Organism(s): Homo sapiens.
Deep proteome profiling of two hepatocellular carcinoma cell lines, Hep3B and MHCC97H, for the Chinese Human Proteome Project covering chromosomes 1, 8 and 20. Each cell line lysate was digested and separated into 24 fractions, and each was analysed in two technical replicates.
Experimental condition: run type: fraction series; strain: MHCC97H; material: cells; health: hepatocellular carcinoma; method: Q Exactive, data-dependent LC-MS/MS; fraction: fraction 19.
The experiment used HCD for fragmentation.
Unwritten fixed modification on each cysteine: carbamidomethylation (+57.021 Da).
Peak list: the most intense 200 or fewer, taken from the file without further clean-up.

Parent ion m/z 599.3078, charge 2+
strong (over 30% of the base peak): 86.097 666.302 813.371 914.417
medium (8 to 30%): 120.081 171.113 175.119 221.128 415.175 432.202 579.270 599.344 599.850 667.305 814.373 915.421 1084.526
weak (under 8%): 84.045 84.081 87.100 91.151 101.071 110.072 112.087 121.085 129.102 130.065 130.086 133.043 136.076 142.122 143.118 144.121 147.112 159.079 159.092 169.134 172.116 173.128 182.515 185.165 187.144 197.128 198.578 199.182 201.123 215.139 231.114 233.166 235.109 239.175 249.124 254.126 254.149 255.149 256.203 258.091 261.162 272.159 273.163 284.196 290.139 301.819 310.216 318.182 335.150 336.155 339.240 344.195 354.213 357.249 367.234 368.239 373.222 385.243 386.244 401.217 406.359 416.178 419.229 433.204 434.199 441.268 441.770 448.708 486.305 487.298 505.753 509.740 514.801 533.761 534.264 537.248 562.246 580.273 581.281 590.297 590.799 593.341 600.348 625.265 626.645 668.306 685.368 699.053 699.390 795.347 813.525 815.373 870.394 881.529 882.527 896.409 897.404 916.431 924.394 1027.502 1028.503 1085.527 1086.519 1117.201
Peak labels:
- L/I immonium, 86.097
- y5, 666.302
- y6, 813.371
- y7, 914.417
- y3, 432.202
- y7 M+1, 915.421
- y4, 579.270
- y6 M+1, 814.373
- F immonium, 120.081
- b2, 171.113
- y5 M+1, 667.305
- y9, 1084.526
- y3-NH3, 415.175
- internal TF-CO, 221.128
- y1, 175.119
- internal LT, 215.139
- internal GLT, 272.159
- b4-H2O, 367.234
- b3, 284.196
- a2, 143.118
- y9 M+1, 1085.527
- internal GLT-H2O, 254.149
- internal LT-CO, 187.144
- y8, 1027.502
- internal TF, 249.124
- y4 M+1, 580.273
- b4, 385.243
- y3 M+1, 433.204
- precursor-H2O++, 590.297
- y7-H2O++, 448.708
- y6 M+2, 815.373
- L/I immonium M+1, 87.100
- y7 M+2, 916.431
- internal LT-H2O, 197.128
- y9-H2O++, 533.761
- y9-H2O++ M+1, 534.264
- b4 M+1, 386.244
- internal TFS, 336.155
- y5 M+2, 668.306
- internal GLT M+1, 273.163
- internal GLTF, 419.229
- y7-H2O, 896.409
- y8 M+1, 1028.503
- precursor-H2O++ M+1, 590.799
- y4-NH3, 562.246
- F immonium M+1, 121.085
- y4 M+2, 581.281
- b4-H2O M+1, 368.239
- internal FS, 235.109
- y2, 335.150
- b2 M+1, 172.116
- a4, 357.249
- internal PC, 258.091
- y3-NH3 M+1, 416.178
- internal TF-H2O, 231.114
- a3, 256.203
- C(cam) immonium, 133.043
- a2 M+1, 144.121
- R-NH3 immonium, 112.087
Best candidate: LGLTFSFPCR
Estimated probability: 0.99
Other contenders: none
Mods: only the fixed ones
Precursor mass error: -0.1 ppm
Cleavages seen: 9 of 9
From protein: Hexokinase HKDC1 (HKDC1, Q2TB90)
Location: 150-159
Order not shown by the fragments: none